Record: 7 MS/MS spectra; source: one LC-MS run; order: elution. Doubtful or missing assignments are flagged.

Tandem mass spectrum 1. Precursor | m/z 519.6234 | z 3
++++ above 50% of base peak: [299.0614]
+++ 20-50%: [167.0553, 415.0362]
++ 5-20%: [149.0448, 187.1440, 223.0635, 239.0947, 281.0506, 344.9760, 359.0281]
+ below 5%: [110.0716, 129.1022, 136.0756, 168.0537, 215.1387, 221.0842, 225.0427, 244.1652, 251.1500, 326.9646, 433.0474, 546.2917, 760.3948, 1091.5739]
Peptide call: TIIHPLATESAM(ox)KK via the M+1 peak [possible, 60%]; else anything else [possible, 40%]
Neutral mass: 1555.848 Da (M+1 peak)
Matched peaks: a2 at 187.1440; y10 at 1091.5739; b2 at 215.1387; Imm-H at 110.0716; y1-H2O at 129.1022; y10²⁺ at 546.2917

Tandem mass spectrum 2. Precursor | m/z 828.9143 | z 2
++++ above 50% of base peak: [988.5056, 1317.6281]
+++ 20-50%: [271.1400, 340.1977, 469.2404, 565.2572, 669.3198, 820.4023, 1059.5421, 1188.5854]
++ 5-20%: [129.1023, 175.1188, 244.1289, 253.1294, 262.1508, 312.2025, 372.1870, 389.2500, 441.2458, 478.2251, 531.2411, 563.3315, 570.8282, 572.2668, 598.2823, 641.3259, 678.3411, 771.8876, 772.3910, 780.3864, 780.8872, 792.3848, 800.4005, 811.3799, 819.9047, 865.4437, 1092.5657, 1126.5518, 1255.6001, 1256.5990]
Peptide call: PK(gg)EEAPVNISSESR [confident, 99%]
Monoisotopic mass: 1655.8115 Da
Cleavages seen: 11 of 13
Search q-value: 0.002
Source protein: 40S ribosomal protein S3 (A0A0F7SFI7)
Neutral mass: 1655.814 Da
Stretches of unproven order: P6-V7, S11-E12
Matched peaks: y9 at 988.5056; y12 at 1317.6281; b5 at 669.3198; b2 at 340.1977; y10 at 1059.5421; y11 at 1188.5854; y5 at 565.2572; b3 at 469.2404; prec-NH3²⁺ at 820.4023; y2 at 262.1508; b4 at 598.2823; y7 at 792.3848; a2 at 312.2025; prec-H2O²⁺ at 819.9047; y13²⁺+i at 780.8872; y13²⁺ at 780.3864; y6 at 678.3411; internal K(gg)EEA at 572.2668; y1 at 175.1188; y4 at 478.2251; a5 at 641.3259; internal K(gg)E at 372.1870; b9 at 1092.5657; b7 at 865.4437; a3 at 441.2458

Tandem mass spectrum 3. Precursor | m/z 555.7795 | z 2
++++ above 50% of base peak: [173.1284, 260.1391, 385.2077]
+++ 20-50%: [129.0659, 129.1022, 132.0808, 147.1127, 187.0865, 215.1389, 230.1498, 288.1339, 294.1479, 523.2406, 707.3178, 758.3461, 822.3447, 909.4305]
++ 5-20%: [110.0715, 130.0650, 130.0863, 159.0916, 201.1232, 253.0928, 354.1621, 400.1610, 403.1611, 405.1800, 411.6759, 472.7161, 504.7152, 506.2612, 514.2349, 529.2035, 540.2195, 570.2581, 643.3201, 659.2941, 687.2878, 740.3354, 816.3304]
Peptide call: TVNDTEGFVK via the M+1 peak [possible, 45%]; else anything else [possible, 55%]
Neutral mass: 1109.544 Da (M+1 peak)
Matched peaks: a2 at 173.1284; y1-H2O at 129.1022; y8 at 909.4305; y1 at 147.1127; y1-NH3 at 130.0863; b2 at 201.1232

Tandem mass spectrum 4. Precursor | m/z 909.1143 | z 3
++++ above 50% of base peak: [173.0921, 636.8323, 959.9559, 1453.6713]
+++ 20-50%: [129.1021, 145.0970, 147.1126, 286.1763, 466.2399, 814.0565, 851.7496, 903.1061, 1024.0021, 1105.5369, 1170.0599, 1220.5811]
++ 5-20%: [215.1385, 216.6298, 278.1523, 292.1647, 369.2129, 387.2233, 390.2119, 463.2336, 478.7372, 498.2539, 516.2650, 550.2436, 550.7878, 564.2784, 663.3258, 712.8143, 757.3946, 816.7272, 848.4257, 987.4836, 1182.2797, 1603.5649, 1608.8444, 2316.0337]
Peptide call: TALTEYKPRPN(deam)GAFGTGDNGLTNAMK [probable, 90%]
Monoisotopic mass: 2724.3177 Da
Cleavages seen: 12 of 25
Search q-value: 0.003
Source protein: Ubiquitin carboxyl-terminal hydrolase (A0A0F7SXA1)
Neutral mass: 2724.321 Da
Stretches of unproven order: T1-A2, P8-N11, G12-D18, N19-L21, N23-A24
Matched peaks: b11²⁺ at 636.8323; b2 at 173.0921; y19²⁺ at 959.9559; y15 at 1453.6713; y23²⁺ at 1220.5811; y21²⁺ at 1105.5369; prec-H2O³⁺ at 903.1061; y24³⁺ at 851.7496; a2 at 145.0970; y20²⁺ at 1024.0021; internal PRPN(deam) at 466.2399; y1-H2O at 129.1021; b3 at 286.1763; y23³⁺ at 814.0565; y22²⁺ at 1170.0599; y1 at 147.1126; y8 at 848.4257; y2 at 278.1523; b5-H2O at 498.2539; y5 at 564.2784; b4 at 387.2233; b5 at 516.2650; internal LT at 215.1385; b4-H2O at 369.2129; y4 at 463.2336; internal YK at 292.1647

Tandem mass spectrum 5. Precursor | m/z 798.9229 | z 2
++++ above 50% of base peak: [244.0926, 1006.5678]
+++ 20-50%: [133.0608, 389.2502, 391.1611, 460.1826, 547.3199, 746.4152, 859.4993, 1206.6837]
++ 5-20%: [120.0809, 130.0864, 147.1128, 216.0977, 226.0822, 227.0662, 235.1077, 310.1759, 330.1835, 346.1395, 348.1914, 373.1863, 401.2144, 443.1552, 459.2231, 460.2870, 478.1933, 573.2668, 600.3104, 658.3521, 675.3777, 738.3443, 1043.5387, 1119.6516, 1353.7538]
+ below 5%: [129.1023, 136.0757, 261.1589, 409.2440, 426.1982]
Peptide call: DQFSLFLAQSAK(gg)K [confident, 99%]
Monoisotopic mass: 1595.8308 Da
Cleavages seen: 11 of 12
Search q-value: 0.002
Source protein: Small ribosomal subunit protein uS5 (rps2, Q9C1U8)
Neutral mass: 1595.831 Da
Stretches of unproven order: D1-Q2
Matched peaks: b2 at 244.0926; y8 at 1006.5678; y6 at 746.4152; y7 at 859.4993; b4-H2O at 460.1826; y10 at 1206.6837; y4 at 547.3199; y2 at 389.2502; b3 at 391.1611; y9 at 1119.6516; y5 at 675.3777; b2-NH3 at 227.0662; y11 at 1353.7538; b5-H2O at 573.2668; y3 at 460.2870; y1 at 147.1128; b4 at 478.1933; y5-NH3 at 658.3521; Imm-F at 120.0809; internal FSL-H2O at 330.1835; internal SAK(gg) at 401.2144; b2-H2O at 226.0822; y1-NH3 at 130.0864; internal FSL at 348.1914; b6 at 738.3443; internal FS at 235.1077; a2 at 216.0977; y1-H2O at 129.1023; internal LF at 261.1589

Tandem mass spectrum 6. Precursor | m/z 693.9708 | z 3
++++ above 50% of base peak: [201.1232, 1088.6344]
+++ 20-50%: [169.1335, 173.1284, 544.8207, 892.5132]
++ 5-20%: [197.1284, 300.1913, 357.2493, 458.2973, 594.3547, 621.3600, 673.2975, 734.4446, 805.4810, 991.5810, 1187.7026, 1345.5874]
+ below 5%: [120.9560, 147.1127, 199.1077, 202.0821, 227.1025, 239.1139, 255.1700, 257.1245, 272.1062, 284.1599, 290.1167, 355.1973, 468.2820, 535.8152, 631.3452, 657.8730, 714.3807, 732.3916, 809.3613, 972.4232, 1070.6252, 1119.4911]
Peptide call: GGSMMASLPEFYTYC(cam)HTK [probable, 90%]
Monoisotopic mass: 2078.8900 Da
Cleavages seen: 6 of 17
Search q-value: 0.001
Source protein: Actin-related protein 3 (A0A0F7SR50)
Neutral mass: 2078.891 Da
Stretches of unproven order: G1-S3, M4-L8, P9-E10, T13-T17
Matched peaks: y10²⁺ at 673.2975; y10 at 1345.5874; b3 at 202.0821; y6 at 809.3613; y7 at 972.4232; y1 at 147.1127; y8 at 1119.4911

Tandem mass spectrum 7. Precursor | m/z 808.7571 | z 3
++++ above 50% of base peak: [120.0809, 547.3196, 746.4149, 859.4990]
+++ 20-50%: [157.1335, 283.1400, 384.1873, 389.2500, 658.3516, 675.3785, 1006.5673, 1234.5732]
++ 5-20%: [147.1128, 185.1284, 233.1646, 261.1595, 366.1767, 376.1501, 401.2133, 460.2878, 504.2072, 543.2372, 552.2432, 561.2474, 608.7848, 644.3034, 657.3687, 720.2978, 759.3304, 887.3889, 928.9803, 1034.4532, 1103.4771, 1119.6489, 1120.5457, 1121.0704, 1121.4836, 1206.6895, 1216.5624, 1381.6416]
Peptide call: IAPGQTPYDQFSLFLAQSAK(gg)K [confident, 98%]
Monoisotopic mass: 2423.2485 Da
Cleavages seen: 12 of 20
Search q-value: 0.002
Source protein: Small ribosomal subunit protein uS5 (rps2, Q9C1U8)
Neutral mass: 2423.249 Da
Stretches of unproven order: I1-A2, P3-T6, P7-F11
Matched peaks: y6 at 746.4149; Imm-F at 120.0809; y7 at 859.4990; y4 at 547.3196; y8 at 1006.5673; y5 at 675.3785; internal PGQT at 384.1873; internal PGQ at 283.1400; y2 at 389.2500; a2 at 157.1335; y5-NH3 at 658.3516; b2 at 185.1284; y3 at 460.2878; y15²⁺ at 928.9803; internal LF-CO at 233.1646; internal LF at 261.1595; y10 at 1206.6895; y9 at 1119.6489; y1 at 147.1128; internal PYDQ at 504.2072; internal PGQTPY at 644.3034; internal SAK(gg) at 401.2133; internal PYD at 376.1501; y5-H2O at 657.3687

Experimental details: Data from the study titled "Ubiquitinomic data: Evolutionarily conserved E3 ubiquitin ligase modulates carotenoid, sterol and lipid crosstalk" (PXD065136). The sample was obtained from Phaffia rhodozyma. The study asks how the E3 ubiquitin ligase PTR1 regulates carotenoid, sterol and lipid metabolism in the astaxanthin-producing yeast Xanthophyllomyces dendrorhous. Ubiquitinated peptides from wild-type strain CBS 6938 cells were compared with those from a PTR1-disrupted mutant. Recorded for this sample: strain: CBS 6938; genotype: wild type; material: cells; time: 12 h culture; extract: K-ε-GG ubiquitin remnant peptide enrichment. The proteins were cleaved with trypsin. Instrument: Q Exactive HF-X, HCD.